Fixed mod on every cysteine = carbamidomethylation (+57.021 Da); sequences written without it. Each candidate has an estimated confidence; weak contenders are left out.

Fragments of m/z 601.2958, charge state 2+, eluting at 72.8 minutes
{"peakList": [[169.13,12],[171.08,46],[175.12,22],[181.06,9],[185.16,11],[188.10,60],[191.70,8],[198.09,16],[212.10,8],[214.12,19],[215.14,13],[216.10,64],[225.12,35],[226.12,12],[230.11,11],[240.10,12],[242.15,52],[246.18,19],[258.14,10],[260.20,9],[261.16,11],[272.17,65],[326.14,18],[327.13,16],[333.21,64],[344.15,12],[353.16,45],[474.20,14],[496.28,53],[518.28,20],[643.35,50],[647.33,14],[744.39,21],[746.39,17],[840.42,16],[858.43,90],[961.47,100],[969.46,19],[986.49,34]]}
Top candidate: NTQNTFYSVK
Match confidence: 99%
Error: -0.4 ppm; Intensity explained: 51%; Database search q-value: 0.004; Neutral mass: 1200.577 Da
Assignments:
  188.10 a2
  198.09 b2-H2O
  212.10 int. TQ-H2O
  216.10 b2
  230.11 int. TQ
  246.18 y2
  326.14 b3-H2O
  327.13 b3-NH3
  333.21 y3
  344.15 b3
  496.28 y4
  643.35 y5
  744.39 y6
  840.42 y7-H2O
  858.43 y7
  969.46 y8-NH3
  986.49 y8

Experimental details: Hand-picked colonies rinsed in filtered seawater, collected on 0.2 µm filters and flash frozen; SDS protein extraction, tube-gel trypsin digestion; 4 h C18 nanoLC gradient on a Q Exactive HF, MS1 m/z 380-1280, data-dependent acquisition. Experimental condition: organism: Trichodesmium; material: colonies of mixed morphology; setting: open ocean surface, subtropical Atlantic; extract: SDS protein extract, tryptic digest. Protease used: trypsin. The instrument was Q Exactive HF.